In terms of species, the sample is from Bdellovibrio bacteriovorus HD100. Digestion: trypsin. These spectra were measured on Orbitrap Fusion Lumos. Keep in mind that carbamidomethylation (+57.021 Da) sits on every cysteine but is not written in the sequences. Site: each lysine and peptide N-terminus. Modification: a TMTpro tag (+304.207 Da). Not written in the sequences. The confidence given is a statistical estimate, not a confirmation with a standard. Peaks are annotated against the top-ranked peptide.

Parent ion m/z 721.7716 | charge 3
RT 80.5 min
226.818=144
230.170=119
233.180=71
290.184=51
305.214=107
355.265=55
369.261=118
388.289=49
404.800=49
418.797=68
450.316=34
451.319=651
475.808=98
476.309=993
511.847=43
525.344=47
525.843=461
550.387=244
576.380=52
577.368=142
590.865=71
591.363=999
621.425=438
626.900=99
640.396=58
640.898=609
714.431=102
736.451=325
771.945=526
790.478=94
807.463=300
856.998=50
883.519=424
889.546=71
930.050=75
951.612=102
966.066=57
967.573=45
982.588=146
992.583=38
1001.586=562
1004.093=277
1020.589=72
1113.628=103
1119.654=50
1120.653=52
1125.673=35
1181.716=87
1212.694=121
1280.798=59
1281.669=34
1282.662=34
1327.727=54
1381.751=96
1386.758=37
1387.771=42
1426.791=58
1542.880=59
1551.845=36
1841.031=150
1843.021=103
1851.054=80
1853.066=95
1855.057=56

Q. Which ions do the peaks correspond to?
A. 451.319 (y1+); 550.387 (y2+); 621.425 (y3+); 736.451 (y4+); 883.519 (y5+); 982.588 (y6+); 1113.628 (y7+); 1212.694 (y8+); 1327.727 (y9+); 1426.791 (y10+); 369.261 (b1++); 418.797 (b2++); 951.612 (b3+); 476.309 (b3++); 525.843 (b4++); 1181.716 (b5+); 591.363 (b5++); 1280.798 (b6+); 640.898 (b6++); 714.431 (b7++); 1542.880 (b8+); 771.945 (b8++); 807.463 (b9++); 856.998 (b10++); 305.214 (whole tag)

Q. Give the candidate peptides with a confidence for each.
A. KVDVMVFDAVK - 99%

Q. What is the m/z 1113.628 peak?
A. The peak at m/z 1113.628 is the ion y7+, which here means the last 7 residues (MVFDAVK), charge 1+.

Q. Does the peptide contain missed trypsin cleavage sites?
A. Missed cleavage count: 1; located after K1.

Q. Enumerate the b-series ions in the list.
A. b1, b2, b3, b4, b5, b6, b7, b8, b9 and b10.